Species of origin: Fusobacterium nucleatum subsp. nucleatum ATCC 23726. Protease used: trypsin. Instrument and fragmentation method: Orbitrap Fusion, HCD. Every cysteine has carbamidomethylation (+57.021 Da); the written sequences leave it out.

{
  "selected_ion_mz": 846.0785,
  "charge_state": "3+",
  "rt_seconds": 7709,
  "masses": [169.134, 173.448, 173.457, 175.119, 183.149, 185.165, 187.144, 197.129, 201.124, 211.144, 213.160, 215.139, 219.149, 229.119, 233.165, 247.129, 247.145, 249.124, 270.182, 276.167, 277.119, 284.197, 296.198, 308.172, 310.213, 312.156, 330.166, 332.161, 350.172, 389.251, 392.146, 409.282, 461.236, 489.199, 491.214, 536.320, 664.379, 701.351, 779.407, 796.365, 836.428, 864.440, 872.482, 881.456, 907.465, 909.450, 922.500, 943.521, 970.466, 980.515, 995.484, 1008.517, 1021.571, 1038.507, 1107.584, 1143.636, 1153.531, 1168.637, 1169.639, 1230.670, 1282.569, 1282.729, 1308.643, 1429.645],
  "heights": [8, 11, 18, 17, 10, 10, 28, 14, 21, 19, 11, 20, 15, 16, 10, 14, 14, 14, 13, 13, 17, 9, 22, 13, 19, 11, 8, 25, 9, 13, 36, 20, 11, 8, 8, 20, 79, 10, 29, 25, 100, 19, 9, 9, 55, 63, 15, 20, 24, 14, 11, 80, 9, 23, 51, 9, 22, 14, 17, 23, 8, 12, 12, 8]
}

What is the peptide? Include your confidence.
* GIHPEFDLVVFEDMAGN(deam)QFLTR (confidence 0.99)

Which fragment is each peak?
* 175.119 = y1
* 185.165 = int. LV-CO
* 187.144 = int. LT-CO
* 197.129 = int. LT-H2O
* 201.124 = int. DL-CO
* 213.160 = int. LV
* 215.139 = int. LT
* 219.149 = int. VF-CO
* 229.119 = int. DL
* 247.145 = int. VF
* 249.124 = int. EF-CO
* 276.167 = y2
* 277.119 = int. EF
* 308.172 = b3
* 389.251 = y3
* 392.146 = int. EFD
* 489.199 = int. PEFD
* 491.214 = int. VFED
* 536.320 = y4
* 664.379 = y5
* 701.351 = int. PEFDLV
* 779.407 = y6
* 796.365 = b7
* 836.428 = y7
* 881.456 = a8
* 907.465 = y8
* 909.450 = b8
* 980.515 = a9
* 1008.517 = b9
* 1038.507 = y9
* 1107.584 = b10
* 1153.531 = y10
* 1282.569 = y11
* 1429.645 = y12

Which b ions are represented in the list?
b3, b7, b8, b9 and b10.

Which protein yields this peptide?
Large ribosomal subunit protein bL31 (rpmE, Q8RG36), residues 4 to 25.